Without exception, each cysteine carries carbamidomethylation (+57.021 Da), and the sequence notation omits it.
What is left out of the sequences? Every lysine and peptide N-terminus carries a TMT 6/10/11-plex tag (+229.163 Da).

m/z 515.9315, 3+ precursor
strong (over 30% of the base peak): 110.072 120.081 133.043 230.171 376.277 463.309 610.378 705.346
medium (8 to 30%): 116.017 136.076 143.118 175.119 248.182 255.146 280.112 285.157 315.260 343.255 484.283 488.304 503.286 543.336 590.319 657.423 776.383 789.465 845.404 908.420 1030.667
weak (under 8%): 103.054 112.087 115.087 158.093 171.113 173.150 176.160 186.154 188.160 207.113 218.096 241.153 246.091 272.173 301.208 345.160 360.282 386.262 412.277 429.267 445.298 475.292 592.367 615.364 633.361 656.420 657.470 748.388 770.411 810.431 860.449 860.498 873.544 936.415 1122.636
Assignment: LCSDACFSK
Match confidence: high
Modified residues: only the fixed ones; Elemental formula: C60[13C]8H110N14[15N]2O20S2; Calculated monoisotopic mass: 1544.7733 Da; Precursor mass error: -0.4 ppm; Share of listed intensity explained: 61%
Fragment assignments:
120.08  Imm-F
133.04  Imm-C(cam)
230.17  intact tag
315.26  a1
343.26  b1
376.28  y1
445.30  y2-H2O
463.31  y2
475.29  a2
503.29  b2
590.32  b3
592.37  y3-H2O
610.38  y3
705.35  b4
748.39  a5
770.41  y4
776.38  b5
908.42  a6
936.42  b6

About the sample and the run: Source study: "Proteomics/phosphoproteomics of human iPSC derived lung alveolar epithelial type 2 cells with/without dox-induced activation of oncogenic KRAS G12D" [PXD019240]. Organism: Homo sapiens. Experimental condition: strain: iPSC line with NKX2-1 GFP and SFTPC tdTomato reporters; material: iPSC-derived alveolar epithelial type 2 cells; genotype: doxycycline-inducible KRAS G12D in AAVS1; extract: whole proteome; tmt mix: doxycycline vs vehicle. enzyme=trypsin. Recorded on Q Exactive HF-X. Multiply charged fragments may be listed at their singly charged m/z, since the data were charge-deconvoluted.